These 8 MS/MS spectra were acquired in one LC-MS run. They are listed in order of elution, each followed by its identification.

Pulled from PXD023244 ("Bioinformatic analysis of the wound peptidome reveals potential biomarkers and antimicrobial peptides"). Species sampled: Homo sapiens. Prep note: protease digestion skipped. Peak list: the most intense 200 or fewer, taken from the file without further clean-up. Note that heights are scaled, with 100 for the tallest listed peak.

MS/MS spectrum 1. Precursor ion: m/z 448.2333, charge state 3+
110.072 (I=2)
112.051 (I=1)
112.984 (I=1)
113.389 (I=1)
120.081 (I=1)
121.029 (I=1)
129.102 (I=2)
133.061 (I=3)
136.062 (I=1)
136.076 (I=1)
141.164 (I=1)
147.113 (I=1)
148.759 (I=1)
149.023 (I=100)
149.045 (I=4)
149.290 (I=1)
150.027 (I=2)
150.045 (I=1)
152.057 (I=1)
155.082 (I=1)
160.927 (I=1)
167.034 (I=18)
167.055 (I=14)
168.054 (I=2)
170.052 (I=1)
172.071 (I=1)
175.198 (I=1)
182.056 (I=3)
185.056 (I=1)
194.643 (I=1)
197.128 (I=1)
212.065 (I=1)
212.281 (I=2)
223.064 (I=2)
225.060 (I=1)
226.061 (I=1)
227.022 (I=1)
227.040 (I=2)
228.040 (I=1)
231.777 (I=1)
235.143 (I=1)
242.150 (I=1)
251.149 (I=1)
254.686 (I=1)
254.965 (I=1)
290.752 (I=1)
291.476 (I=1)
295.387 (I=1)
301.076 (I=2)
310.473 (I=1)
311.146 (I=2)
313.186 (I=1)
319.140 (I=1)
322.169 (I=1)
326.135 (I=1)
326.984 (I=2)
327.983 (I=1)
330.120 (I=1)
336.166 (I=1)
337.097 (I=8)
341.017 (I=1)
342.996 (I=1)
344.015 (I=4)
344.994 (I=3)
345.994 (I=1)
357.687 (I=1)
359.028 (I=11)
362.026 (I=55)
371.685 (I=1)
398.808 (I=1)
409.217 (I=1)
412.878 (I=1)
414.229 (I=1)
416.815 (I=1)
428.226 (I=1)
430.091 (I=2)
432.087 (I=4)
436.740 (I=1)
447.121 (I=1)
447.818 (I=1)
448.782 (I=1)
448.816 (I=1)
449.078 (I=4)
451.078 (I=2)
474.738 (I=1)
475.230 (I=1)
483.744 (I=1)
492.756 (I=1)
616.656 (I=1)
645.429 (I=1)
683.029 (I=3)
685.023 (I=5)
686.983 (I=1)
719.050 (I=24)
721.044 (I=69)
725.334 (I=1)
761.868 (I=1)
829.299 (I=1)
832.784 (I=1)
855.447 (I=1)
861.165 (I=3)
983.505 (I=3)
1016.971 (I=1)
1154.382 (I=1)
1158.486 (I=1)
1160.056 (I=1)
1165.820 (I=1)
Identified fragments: 133.06 (y1); 172.07 (b2); 319.14 (b3); 336.17 (b6(2+)); 371.69 (b7(2+)); 855.45 (b8); 428.23 (b8(2+)); 983.51 (b9); 725.33 (b7-17); 483.74 (b9-17(2+)); 110.07 (imm. H); 120.08 (imm. F)
Proposed peptide: NGFKSHALQLNN
Confidence in the match: 90%
Mods: none
Calculated monoisotopic mass: 1341.6789 Da
Error: -0.7 ppm
Bonds covered: 7 of 11

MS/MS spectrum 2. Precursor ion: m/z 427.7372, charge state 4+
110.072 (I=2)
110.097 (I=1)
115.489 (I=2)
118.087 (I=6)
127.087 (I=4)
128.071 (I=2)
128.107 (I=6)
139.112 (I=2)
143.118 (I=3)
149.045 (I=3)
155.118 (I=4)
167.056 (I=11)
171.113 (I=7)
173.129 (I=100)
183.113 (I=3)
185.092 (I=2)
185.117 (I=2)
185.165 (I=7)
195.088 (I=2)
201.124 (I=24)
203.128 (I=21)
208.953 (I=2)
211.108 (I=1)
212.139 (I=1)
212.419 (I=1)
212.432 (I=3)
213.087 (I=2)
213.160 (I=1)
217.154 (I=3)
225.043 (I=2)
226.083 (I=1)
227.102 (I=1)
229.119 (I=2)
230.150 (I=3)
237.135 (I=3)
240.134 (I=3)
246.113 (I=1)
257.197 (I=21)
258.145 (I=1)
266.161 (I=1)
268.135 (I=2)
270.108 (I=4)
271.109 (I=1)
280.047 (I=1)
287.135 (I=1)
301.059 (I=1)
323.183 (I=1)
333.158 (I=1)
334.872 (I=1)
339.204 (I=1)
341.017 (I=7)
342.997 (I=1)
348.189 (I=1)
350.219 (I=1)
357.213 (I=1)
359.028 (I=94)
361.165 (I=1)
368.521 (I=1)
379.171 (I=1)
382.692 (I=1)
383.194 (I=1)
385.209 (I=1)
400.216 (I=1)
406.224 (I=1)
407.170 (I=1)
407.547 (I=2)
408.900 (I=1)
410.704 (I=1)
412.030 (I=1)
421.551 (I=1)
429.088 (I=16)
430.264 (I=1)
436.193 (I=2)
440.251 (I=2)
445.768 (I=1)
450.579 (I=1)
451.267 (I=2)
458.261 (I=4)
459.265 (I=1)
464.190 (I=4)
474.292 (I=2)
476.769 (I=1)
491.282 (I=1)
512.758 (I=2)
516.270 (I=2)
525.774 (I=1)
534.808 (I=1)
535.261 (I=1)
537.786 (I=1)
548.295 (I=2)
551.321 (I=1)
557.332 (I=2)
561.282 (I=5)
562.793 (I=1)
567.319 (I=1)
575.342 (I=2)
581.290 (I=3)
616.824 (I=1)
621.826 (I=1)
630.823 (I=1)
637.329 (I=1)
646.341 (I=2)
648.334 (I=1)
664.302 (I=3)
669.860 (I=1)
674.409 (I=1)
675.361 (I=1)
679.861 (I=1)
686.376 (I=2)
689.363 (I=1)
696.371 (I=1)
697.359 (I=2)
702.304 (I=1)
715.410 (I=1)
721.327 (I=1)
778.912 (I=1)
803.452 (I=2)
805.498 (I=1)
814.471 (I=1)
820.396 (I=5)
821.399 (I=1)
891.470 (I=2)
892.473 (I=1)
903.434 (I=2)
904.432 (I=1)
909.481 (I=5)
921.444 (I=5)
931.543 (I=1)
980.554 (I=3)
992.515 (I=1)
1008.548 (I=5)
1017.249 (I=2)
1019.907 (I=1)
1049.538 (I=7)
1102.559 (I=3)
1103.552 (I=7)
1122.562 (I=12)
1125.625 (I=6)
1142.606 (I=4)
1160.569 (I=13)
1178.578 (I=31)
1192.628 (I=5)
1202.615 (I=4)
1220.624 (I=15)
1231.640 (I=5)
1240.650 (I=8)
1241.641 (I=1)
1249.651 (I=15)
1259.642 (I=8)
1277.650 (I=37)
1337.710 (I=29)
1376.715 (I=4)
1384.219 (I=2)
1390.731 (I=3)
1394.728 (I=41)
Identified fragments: 118.09 (y1); 217.15 (y2); 474.29 (y4); 575.34 (y5); 674.41 (y6); 803.45 (y7); 931.54 (y8); 534.81 (y9(2+)); 1125.63 (y10); 1240.65 (y11); 1337.71 (y12); 1394.73 (y13); 201.12 (b2); 557.33 (y5-18); 1376.72 (y13-18); 689.36 (y13-17(2+)); 183.11 (b2-18); 173.13 (a2); 270.11 (internal-GPD); 323.18 (internal-GHK); 339.20 (internal-KEV-18); 357.21 (internal-KEV); 383.19 (internal-IGPD); 407.17 (internal-PDGH); 458.26 (internal-KEVT); 535.26 (internal-PDGHK); 664.30 (internal-PDGHKE); 110.07 (imm. H); 271.11 (internal-GPD M+1); 459.27 (internal-KEVT M+1)
Proposed peptide: TVIGPDGHKEVTKEVV
Confidence in the match: 99%
Mods: none
Calculated monoisotopic mass: 1706.9203 Da
Error: -0.4 ppm
Bonds covered: 13 of 15

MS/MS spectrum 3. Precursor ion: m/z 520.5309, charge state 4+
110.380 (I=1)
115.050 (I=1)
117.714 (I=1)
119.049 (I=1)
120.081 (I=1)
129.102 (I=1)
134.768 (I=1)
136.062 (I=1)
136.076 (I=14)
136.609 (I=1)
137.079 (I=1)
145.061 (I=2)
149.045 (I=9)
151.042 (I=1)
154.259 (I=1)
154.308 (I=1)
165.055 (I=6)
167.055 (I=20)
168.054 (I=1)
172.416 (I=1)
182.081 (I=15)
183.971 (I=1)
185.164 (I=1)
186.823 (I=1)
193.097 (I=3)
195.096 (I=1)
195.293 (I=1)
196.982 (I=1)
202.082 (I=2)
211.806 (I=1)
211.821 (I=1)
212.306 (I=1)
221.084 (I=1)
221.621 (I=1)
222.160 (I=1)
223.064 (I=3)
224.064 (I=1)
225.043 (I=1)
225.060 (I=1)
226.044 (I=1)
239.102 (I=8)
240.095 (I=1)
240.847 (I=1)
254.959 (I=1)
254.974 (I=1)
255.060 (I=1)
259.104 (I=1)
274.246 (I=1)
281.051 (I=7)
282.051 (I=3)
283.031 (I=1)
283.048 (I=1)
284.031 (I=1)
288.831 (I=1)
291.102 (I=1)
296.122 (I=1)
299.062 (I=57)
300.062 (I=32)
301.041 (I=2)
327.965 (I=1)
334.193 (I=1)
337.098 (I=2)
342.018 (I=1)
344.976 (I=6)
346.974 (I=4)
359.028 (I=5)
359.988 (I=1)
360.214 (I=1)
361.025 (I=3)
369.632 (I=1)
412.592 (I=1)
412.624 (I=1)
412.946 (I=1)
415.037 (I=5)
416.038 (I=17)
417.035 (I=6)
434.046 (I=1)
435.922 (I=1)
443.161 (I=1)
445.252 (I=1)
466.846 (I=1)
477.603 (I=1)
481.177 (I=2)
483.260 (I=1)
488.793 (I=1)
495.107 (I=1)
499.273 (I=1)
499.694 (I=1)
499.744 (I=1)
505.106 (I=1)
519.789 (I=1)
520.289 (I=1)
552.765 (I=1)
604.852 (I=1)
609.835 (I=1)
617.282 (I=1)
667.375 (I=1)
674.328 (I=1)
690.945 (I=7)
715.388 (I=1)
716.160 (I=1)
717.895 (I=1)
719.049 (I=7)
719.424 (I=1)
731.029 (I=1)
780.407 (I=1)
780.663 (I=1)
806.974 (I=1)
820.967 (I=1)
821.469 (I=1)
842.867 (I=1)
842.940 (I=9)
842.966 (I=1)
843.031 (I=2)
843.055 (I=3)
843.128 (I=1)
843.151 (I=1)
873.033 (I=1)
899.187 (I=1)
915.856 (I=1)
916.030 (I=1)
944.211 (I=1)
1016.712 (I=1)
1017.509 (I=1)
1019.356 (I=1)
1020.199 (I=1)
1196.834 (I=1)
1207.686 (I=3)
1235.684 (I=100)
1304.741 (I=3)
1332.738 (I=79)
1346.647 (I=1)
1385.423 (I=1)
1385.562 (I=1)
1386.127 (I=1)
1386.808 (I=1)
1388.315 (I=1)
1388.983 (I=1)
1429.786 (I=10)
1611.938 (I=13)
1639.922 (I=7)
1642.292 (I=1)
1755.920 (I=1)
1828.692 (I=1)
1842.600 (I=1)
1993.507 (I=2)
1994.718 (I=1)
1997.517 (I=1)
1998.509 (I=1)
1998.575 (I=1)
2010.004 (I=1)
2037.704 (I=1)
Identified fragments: 182.08 (y1); 239.10 (y2); 296.12 (y3); 1235.68 (b11); 1332.74 (b12); 1429.79 (b13); 1639.92 (b15); 780.41 (b7-18); 609.84 (b11-17(2+)); 1207.69 (a11); 1304.74 (a12); 1611.94 (a15); 115.05 (internal-GG); 145.06 (internal-SG); 202.08 (internal-SGG); 259.10 (internal-SGGG); 136.08 (imm. Y); 137.08 (imm. Y M+1)
Proposed peptide: KREEAPSLRPAPPPISGGGY
Confidence in the match: 90%
Mods: none
Calculated monoisotopic mass: 2078.0909 Da
Error: +1.7 ppm
Bonds covered: 7 of 19

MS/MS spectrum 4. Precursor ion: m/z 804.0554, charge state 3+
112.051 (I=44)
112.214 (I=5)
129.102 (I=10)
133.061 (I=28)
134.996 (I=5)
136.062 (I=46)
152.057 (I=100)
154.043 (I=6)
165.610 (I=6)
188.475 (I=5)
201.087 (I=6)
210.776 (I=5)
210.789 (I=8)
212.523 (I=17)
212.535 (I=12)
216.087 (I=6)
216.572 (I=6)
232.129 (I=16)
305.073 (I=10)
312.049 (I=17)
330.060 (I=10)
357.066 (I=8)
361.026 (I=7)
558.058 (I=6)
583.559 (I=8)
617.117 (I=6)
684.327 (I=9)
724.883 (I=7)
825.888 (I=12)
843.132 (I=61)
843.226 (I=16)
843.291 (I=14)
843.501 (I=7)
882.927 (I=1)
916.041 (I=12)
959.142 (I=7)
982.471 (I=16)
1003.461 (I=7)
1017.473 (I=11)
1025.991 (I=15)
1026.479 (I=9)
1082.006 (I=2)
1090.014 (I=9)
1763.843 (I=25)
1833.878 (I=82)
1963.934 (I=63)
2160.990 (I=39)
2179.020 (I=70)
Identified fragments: 133.06 (y1); 232.13 (y2); 825.89 (b14(2+)); 1763.84 (b15); 1963.93 (b17); 982.47 (b17(2+)); 1025.99 (b18(2+)); 2179.02 (b19); 1090.01 (b19(2+)); 1017.47 (b18-17(2+))
Proposed peptide: KVQHELDEAEERADIAESQVN
Confidence in the match: 90%
Mods: none
Calculated monoisotopic mass: 2409.1408 Da
Error: +1.5 ppm
Bonds covered: 6 of 20

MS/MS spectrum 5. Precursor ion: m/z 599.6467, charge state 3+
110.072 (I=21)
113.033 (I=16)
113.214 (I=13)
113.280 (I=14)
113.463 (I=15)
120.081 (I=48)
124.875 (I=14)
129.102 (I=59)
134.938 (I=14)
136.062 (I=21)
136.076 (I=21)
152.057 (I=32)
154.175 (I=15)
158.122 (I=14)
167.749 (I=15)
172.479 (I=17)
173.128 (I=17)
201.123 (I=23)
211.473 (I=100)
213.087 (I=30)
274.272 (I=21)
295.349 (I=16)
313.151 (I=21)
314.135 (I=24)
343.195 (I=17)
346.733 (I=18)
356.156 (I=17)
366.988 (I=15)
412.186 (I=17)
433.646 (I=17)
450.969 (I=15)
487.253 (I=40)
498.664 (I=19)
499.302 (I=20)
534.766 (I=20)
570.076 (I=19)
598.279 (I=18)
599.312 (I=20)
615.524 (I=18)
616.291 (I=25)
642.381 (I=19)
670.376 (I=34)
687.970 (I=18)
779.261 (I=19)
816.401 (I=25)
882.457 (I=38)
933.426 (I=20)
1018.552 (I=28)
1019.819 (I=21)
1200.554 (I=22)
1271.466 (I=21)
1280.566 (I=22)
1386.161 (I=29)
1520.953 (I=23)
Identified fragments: 487.25 (y5); 616.29 (y6); 816.40 (y8); 343.20 (b3); 670.38 (b6); 882.46 (b8); 129.10 (y1-18); 642.38 (a6)
Proposed peptide: KVDVEVPDVSLEGPEGK
Confidence in the match: 90%
Mods: none
Calculated monoisotopic mass: 1795.9204 Da
Error: -1.2 ppm
Bonds covered: 6 of 16

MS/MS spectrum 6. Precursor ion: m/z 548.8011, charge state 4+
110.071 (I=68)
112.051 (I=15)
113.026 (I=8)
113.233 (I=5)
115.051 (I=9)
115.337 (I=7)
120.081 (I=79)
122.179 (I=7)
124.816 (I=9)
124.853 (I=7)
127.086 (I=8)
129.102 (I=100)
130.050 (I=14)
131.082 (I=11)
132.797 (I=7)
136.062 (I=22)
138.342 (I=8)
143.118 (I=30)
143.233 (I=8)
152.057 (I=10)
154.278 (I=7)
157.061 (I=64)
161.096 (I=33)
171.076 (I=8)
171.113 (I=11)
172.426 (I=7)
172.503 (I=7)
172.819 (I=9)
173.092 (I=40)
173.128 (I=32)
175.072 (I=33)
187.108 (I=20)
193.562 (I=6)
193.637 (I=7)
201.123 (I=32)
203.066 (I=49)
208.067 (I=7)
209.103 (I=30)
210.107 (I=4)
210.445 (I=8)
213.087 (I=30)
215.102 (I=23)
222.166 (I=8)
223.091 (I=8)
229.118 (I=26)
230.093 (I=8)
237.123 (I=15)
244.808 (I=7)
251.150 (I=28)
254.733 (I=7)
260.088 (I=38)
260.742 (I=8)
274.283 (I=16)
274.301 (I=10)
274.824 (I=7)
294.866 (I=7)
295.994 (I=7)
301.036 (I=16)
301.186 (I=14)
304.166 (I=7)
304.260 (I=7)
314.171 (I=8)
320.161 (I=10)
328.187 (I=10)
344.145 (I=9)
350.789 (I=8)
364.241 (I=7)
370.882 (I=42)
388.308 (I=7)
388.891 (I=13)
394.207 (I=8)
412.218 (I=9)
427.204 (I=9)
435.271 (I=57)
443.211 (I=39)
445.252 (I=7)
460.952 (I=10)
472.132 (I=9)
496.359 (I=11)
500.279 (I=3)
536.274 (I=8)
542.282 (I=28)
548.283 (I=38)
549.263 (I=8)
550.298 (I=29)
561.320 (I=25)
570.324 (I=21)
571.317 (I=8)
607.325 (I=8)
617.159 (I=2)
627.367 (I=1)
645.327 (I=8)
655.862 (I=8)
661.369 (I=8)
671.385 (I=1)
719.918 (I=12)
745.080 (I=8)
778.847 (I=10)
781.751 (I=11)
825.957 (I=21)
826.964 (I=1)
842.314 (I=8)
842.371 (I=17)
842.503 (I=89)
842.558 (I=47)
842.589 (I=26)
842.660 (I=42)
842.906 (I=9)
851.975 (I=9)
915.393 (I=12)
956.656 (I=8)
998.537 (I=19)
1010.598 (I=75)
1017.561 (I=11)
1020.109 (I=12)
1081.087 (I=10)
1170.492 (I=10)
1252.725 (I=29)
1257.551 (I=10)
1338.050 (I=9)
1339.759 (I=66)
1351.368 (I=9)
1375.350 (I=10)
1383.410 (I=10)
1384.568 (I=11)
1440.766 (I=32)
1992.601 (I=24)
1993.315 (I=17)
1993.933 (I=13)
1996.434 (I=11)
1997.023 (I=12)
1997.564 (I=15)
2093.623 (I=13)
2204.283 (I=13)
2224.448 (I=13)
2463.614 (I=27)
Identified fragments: 301.19 (y3); 364.24 (y7(2+)); 1010.60 (y10); 570.32 (y11(2+)); 1252.73 (y12); 1339.76 (y13); 719.92 (y14(2+)); 825.96 (y16(2+)); 215.10 (b2); 314.17 (b3); 443.21 (b4); 542.28 (b5); 129.10 (y1-18); 561.32 (y11-18(2+)); 187.11 (a2)
Proposed peptide: VDVEVPDVSLEGPEGKLKGPK
Confidence in the match: 99%
Mods: none
Calculated monoisotopic mass: 2191.1736 Da
Error: +0.8 ppm
Bonds covered: 11 of 20

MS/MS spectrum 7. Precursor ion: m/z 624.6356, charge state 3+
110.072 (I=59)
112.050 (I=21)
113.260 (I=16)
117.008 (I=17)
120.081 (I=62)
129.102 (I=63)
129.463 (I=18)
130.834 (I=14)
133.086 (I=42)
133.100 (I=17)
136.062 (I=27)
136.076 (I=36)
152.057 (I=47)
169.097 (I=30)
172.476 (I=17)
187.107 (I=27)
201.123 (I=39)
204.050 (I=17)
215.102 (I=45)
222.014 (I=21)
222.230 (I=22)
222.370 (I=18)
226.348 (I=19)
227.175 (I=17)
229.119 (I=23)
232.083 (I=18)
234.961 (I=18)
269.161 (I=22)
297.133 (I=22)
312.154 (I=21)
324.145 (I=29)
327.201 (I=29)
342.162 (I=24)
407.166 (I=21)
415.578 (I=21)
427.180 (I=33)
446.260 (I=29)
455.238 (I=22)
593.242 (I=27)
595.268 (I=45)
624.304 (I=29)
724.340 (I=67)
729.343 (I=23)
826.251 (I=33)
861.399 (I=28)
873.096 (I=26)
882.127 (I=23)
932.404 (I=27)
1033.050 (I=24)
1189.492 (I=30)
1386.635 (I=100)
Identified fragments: 269.16 (y2); 455.24 (y3); 724.34 (y6); 861.40 (y7); 1386.64 (y12); 729.34 (y13(2+)); 215.10 (b2); 187.11 (a2); 312.15 (internal-PDV); 407.17 (internal-HGPD); 427.18 (internal-PDVD); 110.07 (imm. H)
Proposed peptide: VDISAPDVDVHGPDWHL
Confidence in the match: 90%
Mods: none
Calculated monoisotopic mass: 1870.8850 Da
Error: -0.0 ppm
Bonds covered: 7 of 16

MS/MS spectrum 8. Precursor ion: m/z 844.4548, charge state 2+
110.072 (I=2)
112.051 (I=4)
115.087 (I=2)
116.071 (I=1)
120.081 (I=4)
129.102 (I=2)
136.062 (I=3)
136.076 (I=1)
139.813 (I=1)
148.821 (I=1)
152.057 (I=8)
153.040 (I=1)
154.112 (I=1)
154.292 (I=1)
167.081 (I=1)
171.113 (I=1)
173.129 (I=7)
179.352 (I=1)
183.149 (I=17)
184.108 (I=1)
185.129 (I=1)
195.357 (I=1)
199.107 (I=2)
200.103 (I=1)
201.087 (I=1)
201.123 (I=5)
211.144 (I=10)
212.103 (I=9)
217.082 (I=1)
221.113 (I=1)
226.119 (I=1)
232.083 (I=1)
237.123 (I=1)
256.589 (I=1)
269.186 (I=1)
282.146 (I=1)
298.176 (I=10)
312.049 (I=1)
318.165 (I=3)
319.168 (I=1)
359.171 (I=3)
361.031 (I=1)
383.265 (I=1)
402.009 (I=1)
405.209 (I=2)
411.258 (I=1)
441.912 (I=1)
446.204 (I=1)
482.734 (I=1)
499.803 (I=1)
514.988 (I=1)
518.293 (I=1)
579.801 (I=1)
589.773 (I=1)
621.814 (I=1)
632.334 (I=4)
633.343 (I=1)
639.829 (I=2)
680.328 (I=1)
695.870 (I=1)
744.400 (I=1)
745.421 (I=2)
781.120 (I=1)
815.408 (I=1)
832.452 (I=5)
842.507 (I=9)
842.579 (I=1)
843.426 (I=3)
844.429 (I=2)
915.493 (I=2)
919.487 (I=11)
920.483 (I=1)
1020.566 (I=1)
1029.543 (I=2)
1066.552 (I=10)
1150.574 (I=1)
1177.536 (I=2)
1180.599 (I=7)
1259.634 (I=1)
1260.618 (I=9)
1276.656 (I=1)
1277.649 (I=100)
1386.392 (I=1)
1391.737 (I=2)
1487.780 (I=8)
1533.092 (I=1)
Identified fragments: 405.21 (y3); 518.29 (y4); 632.33 (y5); 745.42 (y6); 832.45 (y7); 919.49 (y8); 1066.55 (y9); 1180.60 (y10); 1277.65 (y11); 695.87 (y12(2+)); 1487.78 (y13); 744.40 (y13(2+)); 201.12 (b2); 298.18 (b3); 411.26 (b4); 1259.63 (y11-18); 1260.62 (y11-17); 173.13 (a2); 383.27 (a4); 183.15 (internal-LP-28); 184.11 (internal-PN-28); 211.14 (internal-LP); 212.10 (internal-PN); 359.17 (internal-PNF); 446.20 (internal-PNFS); 120.08 (imm. F); 633.34 (y5 M+1); 920.48 (y8 M+1)
Proposed peptide: SLPLPNFSSLNLRET
Confidence in the match: 99%
Mods: none
Calculated monoisotopic mass: 1686.8941 Da
Error: +0.6 ppm
Bonds covered: 11 of 14